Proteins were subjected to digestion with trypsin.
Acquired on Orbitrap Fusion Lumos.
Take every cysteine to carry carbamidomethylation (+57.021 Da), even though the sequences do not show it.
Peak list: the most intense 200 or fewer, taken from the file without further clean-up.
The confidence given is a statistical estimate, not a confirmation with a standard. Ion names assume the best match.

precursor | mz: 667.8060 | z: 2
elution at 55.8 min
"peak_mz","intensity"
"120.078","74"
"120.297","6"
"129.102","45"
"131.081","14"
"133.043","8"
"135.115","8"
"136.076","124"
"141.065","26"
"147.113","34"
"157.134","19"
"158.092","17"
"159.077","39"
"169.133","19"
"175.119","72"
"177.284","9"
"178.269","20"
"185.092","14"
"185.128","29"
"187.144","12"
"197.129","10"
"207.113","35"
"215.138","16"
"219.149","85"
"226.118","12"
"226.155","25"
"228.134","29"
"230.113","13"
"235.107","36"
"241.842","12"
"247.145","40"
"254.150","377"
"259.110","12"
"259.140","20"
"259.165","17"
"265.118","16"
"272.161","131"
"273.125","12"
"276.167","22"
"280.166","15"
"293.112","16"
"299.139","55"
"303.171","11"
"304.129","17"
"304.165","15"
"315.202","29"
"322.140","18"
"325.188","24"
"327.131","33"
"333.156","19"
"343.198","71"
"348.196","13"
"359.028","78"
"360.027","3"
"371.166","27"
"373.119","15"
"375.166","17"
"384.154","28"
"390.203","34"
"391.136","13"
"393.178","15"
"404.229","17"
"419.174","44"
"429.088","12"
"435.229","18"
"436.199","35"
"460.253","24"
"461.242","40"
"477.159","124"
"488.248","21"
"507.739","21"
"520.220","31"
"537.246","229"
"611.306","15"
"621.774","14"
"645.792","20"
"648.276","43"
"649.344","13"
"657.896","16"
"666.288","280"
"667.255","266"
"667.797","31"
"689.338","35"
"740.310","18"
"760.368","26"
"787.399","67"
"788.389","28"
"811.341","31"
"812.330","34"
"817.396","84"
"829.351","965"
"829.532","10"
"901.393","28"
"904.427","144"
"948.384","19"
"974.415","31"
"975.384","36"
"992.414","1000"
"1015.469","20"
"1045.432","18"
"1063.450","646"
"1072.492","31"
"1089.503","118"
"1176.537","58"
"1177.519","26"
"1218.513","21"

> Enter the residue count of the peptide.
Length: 11 residues.

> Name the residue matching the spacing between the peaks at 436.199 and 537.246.
The match is threonine (T): gap 101.047, residue mass 101.048.

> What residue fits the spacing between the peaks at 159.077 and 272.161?
Gap of 113.084 observed, consistent with residue mass 113.084 for leucine or isoleucine (L/I).

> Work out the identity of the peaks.
- 175.119: y1 +R
- 276.167: y2 +T
- 436.199: y3 +C
- 537.246: y4 +T
- 829.351: y6 +YE
- 992.414: y7 +Y
- 1063.450: y8 +A
- 1176.537: y9 +L
- 159.077: b2 +GT
- 272.161: b3 +L
- 343.198: b4 +A
- 158.092: y1-NH3
- 259.140: y2-NH3
- 419.174: y3-NH3
- 520.220: y4-NH3
- 648.276: y5-H2O
- 811.341: y6-H2O
- 812.330: y6-NH3
- 975.384: y7-NH3
- 141.065: b2-H2O
- 254.150: b3-H2O
- 325.188: b4-H2O
- 488.248: b5-H2O
- 131.081: a2
- 315.202: a4
- 157.134: int. LA-CO
- 185.128: int. LA
- 187.144: int. TL-CO
- 197.129: int. TL-H2O
- 207.113: int. AY-CO
- 215.138: int. TL
- 235.107: int. AY
- 265.118: int. YE-CO
- 293.112: int. YE
- 133.043: immonium C(cam)
- 136.076: immonium Y

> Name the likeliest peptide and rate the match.
GTLAYYETCTR
Match probability: 99%

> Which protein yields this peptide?
GH18 domain-containing protein (g.25228, A0A1B6GPN3, Cuerna arida), residues 11 to 21.

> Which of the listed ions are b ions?
b2, b3 and b4.

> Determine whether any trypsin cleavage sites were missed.
Zero missed sites.